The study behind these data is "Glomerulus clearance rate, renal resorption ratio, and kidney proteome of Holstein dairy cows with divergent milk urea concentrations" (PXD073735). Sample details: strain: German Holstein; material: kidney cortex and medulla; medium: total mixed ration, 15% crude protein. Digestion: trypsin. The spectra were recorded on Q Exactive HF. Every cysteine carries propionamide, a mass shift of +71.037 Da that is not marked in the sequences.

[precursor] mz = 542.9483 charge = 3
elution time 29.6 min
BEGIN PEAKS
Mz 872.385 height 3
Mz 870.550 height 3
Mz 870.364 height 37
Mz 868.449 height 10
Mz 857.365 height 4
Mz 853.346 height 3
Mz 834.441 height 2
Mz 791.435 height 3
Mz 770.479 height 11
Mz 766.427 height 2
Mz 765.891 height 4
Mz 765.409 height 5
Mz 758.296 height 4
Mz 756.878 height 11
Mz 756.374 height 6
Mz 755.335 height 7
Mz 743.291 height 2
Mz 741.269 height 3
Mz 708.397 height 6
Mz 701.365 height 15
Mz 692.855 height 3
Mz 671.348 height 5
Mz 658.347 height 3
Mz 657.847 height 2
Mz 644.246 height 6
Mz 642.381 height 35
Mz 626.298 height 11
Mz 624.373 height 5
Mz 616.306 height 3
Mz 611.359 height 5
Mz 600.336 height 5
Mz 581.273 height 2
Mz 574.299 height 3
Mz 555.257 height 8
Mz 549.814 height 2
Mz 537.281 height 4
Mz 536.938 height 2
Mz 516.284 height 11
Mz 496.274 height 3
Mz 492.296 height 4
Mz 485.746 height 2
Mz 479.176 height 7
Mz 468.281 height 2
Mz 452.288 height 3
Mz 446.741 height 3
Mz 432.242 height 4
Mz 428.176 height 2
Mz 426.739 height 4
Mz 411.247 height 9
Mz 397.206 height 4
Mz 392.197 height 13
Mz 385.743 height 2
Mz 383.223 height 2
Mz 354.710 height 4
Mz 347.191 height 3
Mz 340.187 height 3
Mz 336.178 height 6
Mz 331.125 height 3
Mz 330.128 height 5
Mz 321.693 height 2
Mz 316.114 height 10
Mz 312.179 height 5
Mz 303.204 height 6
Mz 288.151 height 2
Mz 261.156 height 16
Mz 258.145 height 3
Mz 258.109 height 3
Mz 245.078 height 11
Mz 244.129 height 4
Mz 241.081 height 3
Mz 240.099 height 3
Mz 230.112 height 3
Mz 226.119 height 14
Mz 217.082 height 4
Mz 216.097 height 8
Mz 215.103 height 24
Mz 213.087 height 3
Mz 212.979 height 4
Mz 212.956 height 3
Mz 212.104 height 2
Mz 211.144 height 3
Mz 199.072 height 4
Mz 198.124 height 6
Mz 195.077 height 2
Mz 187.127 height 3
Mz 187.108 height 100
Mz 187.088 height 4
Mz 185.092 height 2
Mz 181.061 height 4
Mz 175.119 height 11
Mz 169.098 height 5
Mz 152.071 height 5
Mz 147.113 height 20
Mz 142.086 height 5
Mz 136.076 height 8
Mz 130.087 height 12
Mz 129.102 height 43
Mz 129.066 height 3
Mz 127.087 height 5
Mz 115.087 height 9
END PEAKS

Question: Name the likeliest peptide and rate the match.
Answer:
  PQSDTDNVKPLEGVK, probability 0.99

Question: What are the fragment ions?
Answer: [(147.113, "y1"), (303.204, "y3"), (432.242, "y4"), (642.381, "y6"), (321.693, "y6²⁺"), (770.479, "y7"), (385.743, "y7²⁺"), (492.296, "y9²⁺"), (549.814, "y10²⁺"), (600.336, "y11²⁺"), (657.847, "y12²⁺"), (701.365, "y13²⁺"), (226.119, "b2"), (428.176, "b4"), (644.246, "b6"), (758.296, "b7"), (857.365, "b8"), (129.102, "y1-H2O"), (130.087, "y1-NH3"), (624.373, "y6-H2O"), (692.855, "y13-NH3²⁺"), (756.878, "y14-NH3²⁺"), (741.269, "b7-NH3"), (198.124, "a2"), (536.938, "prec-H2O³⁺"), (537.281, "prec-NH3³⁺"), (331.125, "int(QSD)"), (340.187, "int(PLE)"), (397.206, "int(PLEG)"), (468.281, "int(KPLE)"), (496.274, "int(PLEGV)"), (658.347, "y12²⁺+i")]

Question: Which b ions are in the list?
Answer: b2, b4, b6, b7 and b8.

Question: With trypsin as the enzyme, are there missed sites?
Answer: Zero missed sites.

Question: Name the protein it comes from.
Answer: Succinyl-CoA:glutarate CoA-transferase (SUGCT, A0AAF6DME1), residues 31 to 45.